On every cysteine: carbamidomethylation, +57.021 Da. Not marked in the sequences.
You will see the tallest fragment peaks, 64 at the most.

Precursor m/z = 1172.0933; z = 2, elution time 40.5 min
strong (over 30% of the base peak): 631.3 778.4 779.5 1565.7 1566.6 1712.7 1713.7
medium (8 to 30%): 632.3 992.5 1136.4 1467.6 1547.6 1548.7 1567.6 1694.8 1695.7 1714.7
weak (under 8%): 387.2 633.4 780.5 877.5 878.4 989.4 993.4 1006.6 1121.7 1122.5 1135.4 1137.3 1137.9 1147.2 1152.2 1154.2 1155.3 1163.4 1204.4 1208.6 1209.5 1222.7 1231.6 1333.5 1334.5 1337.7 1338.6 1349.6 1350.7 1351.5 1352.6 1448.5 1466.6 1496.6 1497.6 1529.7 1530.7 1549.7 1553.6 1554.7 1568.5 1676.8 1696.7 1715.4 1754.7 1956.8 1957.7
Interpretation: TYVLLAESEESEDVFPFVIR
Confidence: very strong
Formula: C108H163N23O35; Calculated monoisotopic mass: 2342.1682 Da; Precursor mass error: +1.6 ppm; Explained intensity: 81%; Cleavages seen: 8 of 19; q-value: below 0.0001; Residues the ladder does not order: T1-E7, S8-E9, D13-V14, P16-F17, V18-R20
Fragment assignments: 387.2 = y3, 631.3 = y5, 778.4 = y6, 992.5 = y8, 1208.6 = y10, 1337.7 = y11, 1553.6 = y13, 1006.6 = b9, 1135.4 = b10, 1222.7 = b11, 1351.5 = b12, 1565.7 = b14, 1712.7 = b15, 1956.8 = b17, 1333.5 = b12-H2O, 1547.6 = b14-H2O, 1694.8 = b15-H2O, 632.3 = y5 isotope, 779.5 = y6 isotope, 993.4 = y8 isotope, 1209.5 = y10 isotope, 1334.5 = b12-H2O isotope, 1338.6 = y11 isotope, 1352.6 = b12 isotope, 1548.7 = b14-H2O isotope, 1554.7 = y13 isotope, 1566.6 = b14 isotope, 1695.7 = b15-H2O isotope, 1713.7 = b15 isotope, 1957.7 = b17 isotope

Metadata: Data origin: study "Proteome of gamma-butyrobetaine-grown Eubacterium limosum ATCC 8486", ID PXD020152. The specimen is from Eubacterium limosum. Proteins were cut into peptides with trypsin. Instrument: Orbitrap Fusion. Expect fragment mass errors of up to 0.5 m/z.